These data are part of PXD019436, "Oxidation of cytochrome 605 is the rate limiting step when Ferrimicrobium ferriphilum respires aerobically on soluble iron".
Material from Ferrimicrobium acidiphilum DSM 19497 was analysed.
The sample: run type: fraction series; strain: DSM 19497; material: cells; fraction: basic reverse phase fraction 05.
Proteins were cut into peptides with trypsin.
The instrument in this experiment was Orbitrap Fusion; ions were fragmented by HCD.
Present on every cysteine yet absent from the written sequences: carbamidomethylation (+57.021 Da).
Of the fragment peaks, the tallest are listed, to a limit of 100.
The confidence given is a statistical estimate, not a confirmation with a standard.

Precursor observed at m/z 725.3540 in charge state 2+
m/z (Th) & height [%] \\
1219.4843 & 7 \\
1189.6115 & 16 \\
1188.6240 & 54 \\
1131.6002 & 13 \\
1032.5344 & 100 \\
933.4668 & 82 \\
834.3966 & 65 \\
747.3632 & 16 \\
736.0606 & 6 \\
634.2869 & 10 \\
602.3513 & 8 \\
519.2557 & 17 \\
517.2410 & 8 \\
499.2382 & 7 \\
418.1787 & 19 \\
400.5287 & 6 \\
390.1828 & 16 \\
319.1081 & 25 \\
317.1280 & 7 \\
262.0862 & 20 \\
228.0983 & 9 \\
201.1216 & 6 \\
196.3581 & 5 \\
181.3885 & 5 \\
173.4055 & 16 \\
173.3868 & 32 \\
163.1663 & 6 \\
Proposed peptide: TCGVVVSLDEQSR - 0.99
PTMs: only the fixed ones
Error: +0.3 ppm
Bonds covered: 8 of 12
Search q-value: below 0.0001
Organism: Ferrimicrobium acidiphilum
Neutral mass: 1448.693 Da
Order not shown by the fragments: T1-C2, E10-R13
Fragment assignments:
| m/z | ion |
|---|---|
| 519.2557 | y4+ |
| 634.2869 | y5+ |
| 747.3632 | y6+ |
| 834.3966 | y7+ |
| 933.4668 | y8+ |
| 1032.5344 | y9+ |
| 1131.6002 | y10+ |
| 1188.6240 | y11+ |
| 262.0862 | b2+ |
| 319.1081 | b3+ |
| 418.1787 | b4+ |
| 517.2410 | b5+ |
| 499.2382 | b5-H2O+ |
| 390.1828 | a4+ |
| 317.1280 | internal CGV |